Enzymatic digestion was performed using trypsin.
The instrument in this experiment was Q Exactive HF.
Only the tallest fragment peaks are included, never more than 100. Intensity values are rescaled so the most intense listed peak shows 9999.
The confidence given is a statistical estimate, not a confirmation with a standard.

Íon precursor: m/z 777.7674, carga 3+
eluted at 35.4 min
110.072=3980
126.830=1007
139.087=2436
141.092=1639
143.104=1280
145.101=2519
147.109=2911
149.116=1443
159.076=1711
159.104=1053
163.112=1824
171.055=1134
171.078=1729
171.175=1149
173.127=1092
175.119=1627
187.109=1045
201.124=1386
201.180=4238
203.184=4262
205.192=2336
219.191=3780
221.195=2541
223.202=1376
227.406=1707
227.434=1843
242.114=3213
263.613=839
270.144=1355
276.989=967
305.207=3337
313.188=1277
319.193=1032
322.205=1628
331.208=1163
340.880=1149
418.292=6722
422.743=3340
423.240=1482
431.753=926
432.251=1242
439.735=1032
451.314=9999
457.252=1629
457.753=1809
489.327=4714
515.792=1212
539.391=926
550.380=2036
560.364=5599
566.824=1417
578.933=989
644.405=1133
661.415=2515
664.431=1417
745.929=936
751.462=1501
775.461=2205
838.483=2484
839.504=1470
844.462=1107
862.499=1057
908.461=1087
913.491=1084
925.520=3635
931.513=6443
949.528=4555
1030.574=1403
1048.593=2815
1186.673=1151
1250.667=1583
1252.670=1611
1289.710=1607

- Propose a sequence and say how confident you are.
  [+304.2054]-LAATNSSVTGTVSSSNVK[+304.2054]
Est. probability: 0.99

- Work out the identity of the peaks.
  418.292 (b(1)), 451.314 (y(1)), 489.327 (b(2)), 550.380 (y(2)), 560.364 (b(3)), 661.415 (b(4)), 664.431 (y(3)), 751.462 (y(4)), 775.461 (b(5)), 838.483 (y(5)), 844.462 (b(6)-H2O), 862.499 (b(6)), 913.491 (y(16)-NH3++), 925.520 (y(6)), 931.513 (b(7)-H2O), 949.528 (b(7)), 1030.574 (b(8)-H2O), 1048.593 (b(8)), 1289.710 (b(11)-H2O)

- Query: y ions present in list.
  y1, y2, y3, y4, y5 and y6.

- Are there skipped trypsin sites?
  No missed cleavages.

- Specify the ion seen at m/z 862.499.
  The ion at m/z 862.499 is b(6), corresponding to the first 6 residues (LAATNS), charge 1+.